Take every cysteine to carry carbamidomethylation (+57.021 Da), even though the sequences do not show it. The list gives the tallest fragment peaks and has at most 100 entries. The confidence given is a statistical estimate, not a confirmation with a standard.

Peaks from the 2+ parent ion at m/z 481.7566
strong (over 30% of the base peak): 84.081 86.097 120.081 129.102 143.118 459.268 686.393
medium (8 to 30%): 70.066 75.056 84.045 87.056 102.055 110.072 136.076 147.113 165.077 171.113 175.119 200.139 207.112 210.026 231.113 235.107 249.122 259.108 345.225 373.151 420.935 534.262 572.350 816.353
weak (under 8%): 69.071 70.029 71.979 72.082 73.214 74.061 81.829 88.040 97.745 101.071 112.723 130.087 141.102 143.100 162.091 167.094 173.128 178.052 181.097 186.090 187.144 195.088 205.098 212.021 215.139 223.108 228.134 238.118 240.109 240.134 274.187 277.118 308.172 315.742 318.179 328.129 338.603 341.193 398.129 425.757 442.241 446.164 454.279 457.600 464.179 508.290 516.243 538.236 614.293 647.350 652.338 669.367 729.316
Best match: EFNINAVR
Conf.: high
Alternatives: none found
Elemental formula: C42H67N13O13; Theoretical neutral mass: 961.4981 Da; Error: +0.5 ppm; Explained intensity: 54%; Cleavages seen: 6 of 7; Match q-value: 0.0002; Species: Flavobacterium johnsoniae; Precursor neutral mass: 961.499 Da; Residues the ladder does not order: E1-F2
Interpreted peaks:
m/z 72.082: immonium V
m/z 84.045: immonium E-H2O
m/z 86.097: immonium L/I
m/z 87.056: immonium N
m/z 102.055: a1
m/z 120.081: immonium F
m/z 143.118: internal-AV-CO
m/z 171.113: internal-AV
m/z 175.119: y1
m/z 200.139: internal-NI-CO
m/z 228.134: internal-NI
m/z 249.122: a2
m/z 259.108: b2-H2O
m/z 274.187: y2
m/z 277.118: b2
m/z 345.225: y3
m/z 373.151: b3-H2O
m/z 442.241: y4-NH3
m/z 459.268: y4
m/z 572.350: y5
m/z 669.367: y6-NH3
m/z 686.393: y6

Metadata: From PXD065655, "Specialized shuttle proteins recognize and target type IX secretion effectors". Sample species: Flavobacterium johnsoniae. Recorded for this sample: strain: CJ1827 (streptomycin-resistant derivative of ATCC 17061); material: cell lysate; medium: Casitone Yeast Extract (CYE); extract: anti-GFP co-immunoprecipitation after DSSO cross-linking. Protein cleavage by trypsin. Acquired on Q Exactive Plus. Processing: isotope clusters collapsed and converted to charge 1; other peaks left as measured.